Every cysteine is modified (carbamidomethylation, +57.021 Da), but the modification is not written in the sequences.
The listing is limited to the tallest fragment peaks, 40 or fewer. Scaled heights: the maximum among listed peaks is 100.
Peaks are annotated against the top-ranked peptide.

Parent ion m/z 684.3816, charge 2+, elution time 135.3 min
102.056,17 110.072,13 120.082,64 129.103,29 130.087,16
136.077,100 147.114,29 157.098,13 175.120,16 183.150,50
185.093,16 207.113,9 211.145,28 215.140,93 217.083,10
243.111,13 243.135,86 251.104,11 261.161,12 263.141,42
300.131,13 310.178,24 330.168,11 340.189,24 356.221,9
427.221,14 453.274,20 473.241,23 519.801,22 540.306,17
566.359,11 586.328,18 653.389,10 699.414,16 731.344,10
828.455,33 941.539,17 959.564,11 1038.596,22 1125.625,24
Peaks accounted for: 147.114 = y1 +K, 310.178 = y2 +Y, 473.241 = y3 +Y, 586.328 = y4 +L, 699.414 = y5 +L, 828.455 = y6 +E, 941.539 = y7 +I, 1038.596 = y8 +P, 519.801 = y8++, 1125.625 = y9 +S, 243.135 = b2 +IE, 330.168 = b3 +S, 427.221 = b4 +P, 540.306 = b5 +I, 129.103 = y1-H2O, 130.087 = y1-NH3, 215.140 = a2, 157.098 = internal-SP-CO, 183.150 = internal-PI-CO, 185.093 = internal-SP, 211.145 = internal-PI, 217.083 = internal-ES, 340.189 = internal-PIE, 356.221 = internal-IEL, 453.274 = internal-PIEL, 566.359 = internal-PIELL, 102.056 = E immonium, 136.077 = Y immonium
Candidates:
1. IESPIELLYYK	firm
Monoisotopic mass: 1366.7384 Da | Mass error: +7.5 ppm | Bond coverage: 9 of 10 | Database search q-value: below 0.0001 | Protein's organism: Candida albicans

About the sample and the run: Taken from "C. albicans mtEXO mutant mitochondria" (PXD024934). Sample origin: Candida albicans. Recorded for this sample: material: isolated mitochondria; extract: FASP trypsin digest. The proteins had been digested by trypsin. Peptides were fragmented with HCD and the spectra were recorded on LTQ Orbitrap Elite.